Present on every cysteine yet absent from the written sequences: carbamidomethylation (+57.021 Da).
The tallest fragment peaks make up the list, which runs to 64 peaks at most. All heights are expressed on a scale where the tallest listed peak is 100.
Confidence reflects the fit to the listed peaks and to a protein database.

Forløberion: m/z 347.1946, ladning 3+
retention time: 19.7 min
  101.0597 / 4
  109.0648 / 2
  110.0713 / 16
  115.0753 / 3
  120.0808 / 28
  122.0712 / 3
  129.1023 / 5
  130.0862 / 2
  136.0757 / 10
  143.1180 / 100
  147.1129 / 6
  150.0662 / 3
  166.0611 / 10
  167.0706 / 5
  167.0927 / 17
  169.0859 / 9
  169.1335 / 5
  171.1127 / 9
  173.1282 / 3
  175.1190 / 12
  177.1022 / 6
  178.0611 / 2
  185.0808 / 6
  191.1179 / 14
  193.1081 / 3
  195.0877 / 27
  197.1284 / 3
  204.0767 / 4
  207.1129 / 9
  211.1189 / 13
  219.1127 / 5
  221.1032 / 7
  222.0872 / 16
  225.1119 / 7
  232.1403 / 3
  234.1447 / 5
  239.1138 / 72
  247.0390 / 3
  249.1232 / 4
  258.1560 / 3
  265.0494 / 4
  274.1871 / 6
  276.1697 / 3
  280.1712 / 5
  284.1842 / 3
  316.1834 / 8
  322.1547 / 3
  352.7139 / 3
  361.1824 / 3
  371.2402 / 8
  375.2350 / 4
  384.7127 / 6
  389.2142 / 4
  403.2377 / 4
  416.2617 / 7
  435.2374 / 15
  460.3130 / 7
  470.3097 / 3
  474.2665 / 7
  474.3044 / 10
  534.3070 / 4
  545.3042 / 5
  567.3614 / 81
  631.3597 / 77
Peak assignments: y1 (175.12), y2 (322.15), y3 (435.24), y4 (534.31), y5 (631.36), y5^2+ (316.18), y6^2+ (384.71), b2 (171.11), y2-CH4SO (258.16), y3-CH4SO (371.24), y4-CH4SO (470.31), y5-CH4SO (567.36), y5-CH4SO^2+ (284.18), y6-CH4SO^2+ (352.71), a2 (143.12), immonium H (110.07)
Match: GLTHPVLM(+15.99)R
Reliability: secure, 99%
Modifications: oxidation on M8; Formula: C45H78N14O12S; Calculated monoisotopic mass: 1038.5644 Da; Mass error: -2.4 ppm; Explained intensity: 48%; Bonds covered: 7 of 8; Precursor neutral mass: 1038.562 Da; Residues the ladder does not order: G1-L2

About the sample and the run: Cleavage enzyme: trypsin. Tandem mass spectra were obtained on Orbitrap Exploris 480 by means of HCD fragmentation.